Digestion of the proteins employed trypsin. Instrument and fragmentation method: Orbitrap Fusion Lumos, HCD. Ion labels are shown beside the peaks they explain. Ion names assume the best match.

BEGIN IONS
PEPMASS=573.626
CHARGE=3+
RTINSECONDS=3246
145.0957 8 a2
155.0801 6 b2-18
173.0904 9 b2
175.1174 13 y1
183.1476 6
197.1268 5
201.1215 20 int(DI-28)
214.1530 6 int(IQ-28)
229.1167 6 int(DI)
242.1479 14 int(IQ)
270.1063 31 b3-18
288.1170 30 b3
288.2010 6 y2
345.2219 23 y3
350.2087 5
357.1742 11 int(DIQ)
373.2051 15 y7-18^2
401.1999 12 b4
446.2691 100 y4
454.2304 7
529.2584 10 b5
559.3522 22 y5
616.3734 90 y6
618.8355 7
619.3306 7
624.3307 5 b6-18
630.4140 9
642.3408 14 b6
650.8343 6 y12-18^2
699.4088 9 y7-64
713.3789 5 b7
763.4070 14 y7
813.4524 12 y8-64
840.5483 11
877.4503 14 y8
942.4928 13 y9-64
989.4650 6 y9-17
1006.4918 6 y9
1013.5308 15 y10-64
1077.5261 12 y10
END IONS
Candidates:
- ATDIQLAENM(ox)GITGLR (prob. 99%)
PTMs: oxidation on M10
Formula: C71H123N21O26S
Calculated monoisotopic mass: 1717.8669 Da
Observed mass: 1717.856 Da